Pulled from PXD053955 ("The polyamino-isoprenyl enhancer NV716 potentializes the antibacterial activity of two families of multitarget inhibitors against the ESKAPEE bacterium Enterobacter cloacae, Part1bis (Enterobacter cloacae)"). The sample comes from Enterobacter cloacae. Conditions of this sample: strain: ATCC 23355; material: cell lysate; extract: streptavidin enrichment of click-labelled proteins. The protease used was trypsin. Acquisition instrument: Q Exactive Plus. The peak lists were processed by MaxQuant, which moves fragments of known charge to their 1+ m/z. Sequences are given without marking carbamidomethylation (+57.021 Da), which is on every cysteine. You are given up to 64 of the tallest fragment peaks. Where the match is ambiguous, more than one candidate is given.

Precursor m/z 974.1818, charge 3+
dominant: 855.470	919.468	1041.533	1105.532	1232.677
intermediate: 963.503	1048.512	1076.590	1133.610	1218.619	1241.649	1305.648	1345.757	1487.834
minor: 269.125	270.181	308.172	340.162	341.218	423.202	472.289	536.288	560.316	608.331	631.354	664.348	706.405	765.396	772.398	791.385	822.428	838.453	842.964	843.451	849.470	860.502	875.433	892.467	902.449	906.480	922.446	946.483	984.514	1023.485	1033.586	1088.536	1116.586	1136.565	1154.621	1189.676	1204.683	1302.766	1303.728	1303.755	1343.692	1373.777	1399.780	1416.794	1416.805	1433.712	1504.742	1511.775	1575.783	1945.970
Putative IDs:
1. GHIINK[Carbamyl]GEAIGVIAAQSIGEPGTQLTM[Oxidation]R (prob. 90%)
Chemical formula: C124H210N38O41S | Calculated mass: 2919.5236 Da | Mass error: -0.0 ppm | Explained intensity: 83% | Cleavages seen: 19 of 27 | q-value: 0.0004 | Species: Enterobacter cloacae | Observed mass: 2919.524 Da
What each peak is: {"int. IGV": 270.18, "b3": 308.17, "int. IIN": 341.22, "y3": 423.20, "y4-CH4SO": 472.29, "y4": 536.29, "b12-NH3++": 608.33, "y5": 664.35, "b6": 706.41, "y6": 765.40, "b17-H2O++": 842.96, "b17-NH3++": 843.45, "y8-CH4SO": 855.47, "b8-NH3": 875.43, "b8": 892.47, "y8-NH3": 902.45, "y8": 919.47, "b9-NH3": 946.48, "b9": 963.50, "y9-CH4SO": 984.51, "y10-CH4SO": 1041.53, "y9": 1048.51, "b10": 1076.59, "y10": 1105.53, "b11-NH3": 1116.59, "b11": 1133.61, "y11-CH4SO": 1154.62, "a12": 1204.68, "y11": 1218.62, "b12": 1232.68, "y24-H2O++": 1241.65, "y12": 1305.65, "b13": 1345.76, "b14-NH3": 1399.78, "b14": 1416.79, "y13": 1433.71, "b15": 1487.83, "y14": 1504.74, "y15": 1575.78}